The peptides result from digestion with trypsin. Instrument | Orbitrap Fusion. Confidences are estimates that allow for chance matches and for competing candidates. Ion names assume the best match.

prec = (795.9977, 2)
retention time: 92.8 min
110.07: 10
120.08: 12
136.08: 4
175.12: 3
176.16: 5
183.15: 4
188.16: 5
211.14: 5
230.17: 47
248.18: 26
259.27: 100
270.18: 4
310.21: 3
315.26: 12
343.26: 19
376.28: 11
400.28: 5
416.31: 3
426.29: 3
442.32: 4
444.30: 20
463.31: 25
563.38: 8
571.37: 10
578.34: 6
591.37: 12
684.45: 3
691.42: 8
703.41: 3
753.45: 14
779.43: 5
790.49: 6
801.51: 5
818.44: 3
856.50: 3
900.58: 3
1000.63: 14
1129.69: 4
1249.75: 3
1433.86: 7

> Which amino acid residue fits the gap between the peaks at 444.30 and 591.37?
A gap of 147.07 fits phenylalanine (F), residue mass 147.07.

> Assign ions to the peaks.
| m/z | ion |
|---|---|
| 376.28 | y1 |
| 463.31 | y2 |
| 578.34 | y3 |
| 691.42 | y4 |
| 790.49 | y5 |
| 1000.63 | y7 |
| 343.26 | b1 |
| 444.30 | b2 |
| 591.37 | b3 |
| 801.51 | b5 |
| 900.58 | b6 |
| 1129.69 | y8-H2O |
| 426.29 | b2-H2O |
| 315.26 | a1 |
| 416.31 | a2 |
| 563.38 | a3 |
| 310.21 | internal PIV |
| 120.08 | imm(F) |
| 230.17 | intact tag |

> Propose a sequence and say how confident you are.
[TMT6plex]-LTFPIVLDSK[TMT6plex] (0.99)

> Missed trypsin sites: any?
No, none.

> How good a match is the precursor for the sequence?
Error in ppm: +0.6 (calculated m/z 795.9972).